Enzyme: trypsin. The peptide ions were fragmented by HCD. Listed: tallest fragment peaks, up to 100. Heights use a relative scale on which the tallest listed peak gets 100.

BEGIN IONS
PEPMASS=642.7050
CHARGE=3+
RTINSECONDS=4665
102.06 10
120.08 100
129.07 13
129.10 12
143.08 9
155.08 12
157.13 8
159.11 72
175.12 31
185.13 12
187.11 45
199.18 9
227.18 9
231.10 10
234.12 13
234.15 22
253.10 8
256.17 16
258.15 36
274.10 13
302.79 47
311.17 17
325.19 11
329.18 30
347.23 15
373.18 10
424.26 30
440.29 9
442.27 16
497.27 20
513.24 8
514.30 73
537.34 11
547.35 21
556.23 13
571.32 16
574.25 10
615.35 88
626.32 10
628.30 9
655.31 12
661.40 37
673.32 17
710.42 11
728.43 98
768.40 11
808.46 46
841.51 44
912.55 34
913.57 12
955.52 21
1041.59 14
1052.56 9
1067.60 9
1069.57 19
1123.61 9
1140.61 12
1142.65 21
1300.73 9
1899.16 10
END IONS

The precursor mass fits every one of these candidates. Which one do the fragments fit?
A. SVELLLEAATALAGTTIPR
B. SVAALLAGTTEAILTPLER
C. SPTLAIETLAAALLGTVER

B
The b and y ions that match come to 3 for A, 12 for B and 1 for C.

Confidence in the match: high, 99%
Matched peaks: 175.12 is y1; 514.30 is y4; 615.35 is y5; 728.43 is y6; 841.51 is y7; 912.55 is y8; 1041.59 is y9; 1142.65 is y10; 187.11 is b2; 258.15 is b3; 329.18 is b4; 442.27 is b5; 497.27 is y4-NH3; 710.42 is y6-H2O; 311.17 is b4-H2O; 424.26 is b5-H2O; 537.34 is b6-H2O; 159.11 is a2; 129.07 is internal AG; 143.08 is internal AA; 157.13 is internal AL-CO; 185.13 is internal AL; 199.18 is internal LL-CO; 227.18 is internal LL; 231.10 is internal TE; 256.17 is internal AAL; 102.06 is Imm-E